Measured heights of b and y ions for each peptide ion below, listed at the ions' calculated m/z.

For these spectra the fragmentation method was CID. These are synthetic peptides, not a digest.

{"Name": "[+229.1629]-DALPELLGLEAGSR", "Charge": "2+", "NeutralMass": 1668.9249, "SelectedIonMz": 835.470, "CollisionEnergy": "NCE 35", "mz": [345.20, 390.21, 416.23, 519.25, 529.32, 626.37, 632.34, 689.36, 755.41, 802.44, 868.50, 915.53, 981.58, 1038.60, 1044.57, 1141.62, 1151.69, 1254.71, 1280.73, 1325.74, 1351.77, 1495.82], "intensity": [31, 15, 47, 5, 67, 1, 2, 14, 17, 8, 11, 16, 12, 6, 3, 100, 5, 12, 12, 15, 2, 2], "annotation": ["b1", "y4", "b2", "y5", "b3", "b4", "y6", "y7", "b5", "y8", "b6", "y9", "b7", "b8", "y10", "y11", "b9", "y12", "b10", "y13", "b11", "b13"]}

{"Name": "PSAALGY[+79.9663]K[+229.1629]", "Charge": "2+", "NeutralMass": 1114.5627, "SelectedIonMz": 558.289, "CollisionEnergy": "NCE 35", "mz": [185.09, 256.13, 327.17, 376.28, 395.21, 430.73, 440.25, 466.25, 497.27, 509.76, 619.31, 676.33, 740.30, 789.41, 860.45, 931.49], "intensity": [2, 11, 22, 11, 10, 4, 27, 8, 5, 19, 17, 100, 5, 42, 14, 4], "annotation": ["b2", "b3", "b4", "y1", "y4++", "y5++", "b5", "y6++", "b6", "y7++", "y2", "y3", "b7", "y4", "y5", "y6"]}

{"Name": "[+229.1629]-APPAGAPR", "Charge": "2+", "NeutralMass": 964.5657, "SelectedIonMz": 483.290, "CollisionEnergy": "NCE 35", "mz": [175.12, 272.17, 284.66, 301.21, 333.19, 398.26, 400.23, 471.27, 566.35, 568.32, 623.37, 665.37, 694.41, 791.46], "intensity": [4, 4, 6, 52, 17, 2, 3, 4, 3, 8, 6, 100, 31, 2], "annotation": ["y1", "y2", "y6++", "b1", "y7++", "b2", "y4", "y5", "b4", "y6", "b5", "y7", "b6", "b7"]}

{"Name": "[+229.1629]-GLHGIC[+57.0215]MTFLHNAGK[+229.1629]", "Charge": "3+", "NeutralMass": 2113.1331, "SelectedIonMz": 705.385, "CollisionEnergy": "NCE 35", "mz": [252.67, 269.17, 287.19, 297.68, 354.22, 376.28, 378.22, 400.28, 433.30, 434.24, 499.76, 504.33, 508.30, 537.33, 550.28, 558.82, 594.36, 618.38, 623.82, 680.36, 707.44, 748.89, 755.44, 760.90, 789.41, 805.91, 841.43, 857.94, 867.47, 868.52, 869.94, 998.51, 1015.59, 1099.56, 1116.64, 1246.63, 1247.68, 1359.71], "intensity": [1, 1, 2, 2, 2, 11, 24, 7, 46, 28, 12, 60, 8, 10, 24, 7, 9, 100, 37, 34, 4, 48, 68, 2, 9, 84, 47, 12, 6, 20, 11, 5, 8, 4, 4, 9, 7, 31], "annotation": ["y3++", "b3++", "b1", "b4++", "b5++", "y1", "y5++", "b2", "y2", "b6++", "b7++", "y3", "y7++", "b3", "b8++", "y8++", "b4", "y4", "b9++", "b10++", "b5", "b11++", "y5", "y11++", "y12++", "b12++", "b13++", "y13++", "b6", "y6", "b14++", "b7", "y7", "b8", "y8", "b9", "y9", "b10"]}

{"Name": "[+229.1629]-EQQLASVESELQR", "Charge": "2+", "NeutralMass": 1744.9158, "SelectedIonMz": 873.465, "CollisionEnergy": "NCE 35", "mz": [303.18, 359.21, 381.19, 416.26, 474.24, 487.27, 545.30, 615.33, 632.34, 728.41, 761.38, 799.45, 860.45, 886.48, 947.48, 985.55, 1018.52, 1114.59, 1131.60, 1201.63, 1259.66, 1330.67, 1387.72, 1443.75, 1571.81], "intensity": [3, 36, 2, 36, 2, 36, 7, 89, 100, 85, 38, 89, 14, 35, 72, 29, 97, 81, 58, 14, 34, 46, 40, 20, 28], "annotation": ["y2", "b1", "y6++", "y3", "y8++", "b2", "y4", "b3", "y5", "b4", "y6", "b5", "y7", "b6", "y8", "b7", "y9", "b8", "y10", "b9", "y11", "b10", "y12", "b11", "b12"]}

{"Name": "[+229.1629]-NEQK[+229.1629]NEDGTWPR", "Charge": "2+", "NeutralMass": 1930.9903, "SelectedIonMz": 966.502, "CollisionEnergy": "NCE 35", "mz": [344.21, 458.25, 473.26, 601.31, 616.32, 658.85, 687.36, 730.38, 731.35, 737.88, 794.90, 830.92, 860.39, 879.45, 958.57, 974.43, 1072.62, 1201.66, 1316.68, 1331.69, 1373.71, 1459.75, 1474.75, 1588.79, 1660.83, 1757.89], "intensity": [2, 2, 5, 3, 98, 11, 2, 6, 12, 6, 4, 7, 2, 6, 3, 3, 5, 10, 100, 3, 1, 3, 2, 2, 4, 3], "annotation": ["b1", "y3", "b2", "b3", "y5", "b7++", "b8++", "y10++", "y6", "b9++", "y11++", "b10++", "y7", "b11++", "b4", "y8", "b5", "b6", "b7", "y9", "b8", "y10", "b9", "y11", "b10", "b11"]}

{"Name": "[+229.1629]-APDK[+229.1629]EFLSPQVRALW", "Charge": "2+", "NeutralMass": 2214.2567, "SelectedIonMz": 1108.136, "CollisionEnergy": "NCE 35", "mz": [513.29, 545.32, 630.37, 644.39, 673.89, 722.42, 772.45, 786.45, 835.98, 852.00, 869.50, 870.54, 909.51, 914.03, 949.55, 956.53, 958.04, 999.59, 1006.09, 1069.62, 1146.66, 1216.68, 1259.74, 1345.73, 1346.77, 1571.88, 1670.95, 1702.98, 1818.01, 1898.09, 1915.06], "intensity": [30, 4, 5, 5, 3, 1, 4, 13, 6, 100, 21, 16, 4, 23, 23, 38, 90, 24, 70, 11, 9, 23, 12, 6, 15, 2, 1, 23, 3, 1, 16], "annotation": ["b3", "y4", "b7++", "y5", "b8++", "b9++", "y6", "b10++", "b11++", "y12++", "y7", "b4", "y13++", "b12++", "b13++", "y8", "y14++", "b5", "b14++", "y9", "b6", "y10", "b7", "y11", "b8", "b10", "b11", "y12", "y13", "b13", "y14"]}